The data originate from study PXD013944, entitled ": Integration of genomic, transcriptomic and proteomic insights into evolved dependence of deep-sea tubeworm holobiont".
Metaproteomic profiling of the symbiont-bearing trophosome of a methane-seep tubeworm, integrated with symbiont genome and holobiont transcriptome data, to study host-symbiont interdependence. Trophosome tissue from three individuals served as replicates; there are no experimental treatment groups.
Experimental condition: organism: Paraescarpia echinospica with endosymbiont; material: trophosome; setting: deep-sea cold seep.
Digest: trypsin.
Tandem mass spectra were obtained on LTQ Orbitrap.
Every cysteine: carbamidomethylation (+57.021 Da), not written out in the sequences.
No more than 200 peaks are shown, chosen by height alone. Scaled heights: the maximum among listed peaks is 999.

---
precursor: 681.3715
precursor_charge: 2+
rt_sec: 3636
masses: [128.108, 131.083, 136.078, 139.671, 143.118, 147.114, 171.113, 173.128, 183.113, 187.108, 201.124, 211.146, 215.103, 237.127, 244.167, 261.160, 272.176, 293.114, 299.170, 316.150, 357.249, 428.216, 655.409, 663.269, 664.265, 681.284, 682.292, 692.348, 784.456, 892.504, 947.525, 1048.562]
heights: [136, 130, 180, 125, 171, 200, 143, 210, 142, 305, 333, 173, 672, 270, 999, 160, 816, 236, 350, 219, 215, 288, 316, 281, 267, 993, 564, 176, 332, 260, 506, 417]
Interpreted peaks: 244.17 is y2 | 215.10 is b2 | 947.53 is y8 | 1048.56 is y9 | 299.17 is internal GLQ | 201.12 is internal VT | 784.46 is y7 | 655.41 is y6 | 187.11 is a2 | 428.22 is internal EGLQ | 293.11 is internal YE | 316.15 is internal DVT | 357.25 is y3 | 173.13 is internal VT-CO | 147.11 is y1 | 136.08 is imm(Y) | 211.15 is internal IP | 143.12 is internal GL-CO | 171.11 is internal GL | 183.11 is internal VT-H2O
First choice: VDVTYEGLQIPK, confident
Molecular formula: C62H100N14O20
Precursor error: +3.4 ppm
Intensity explained: 61%
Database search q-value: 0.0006
Precursor neutral mass: 1360.728 Da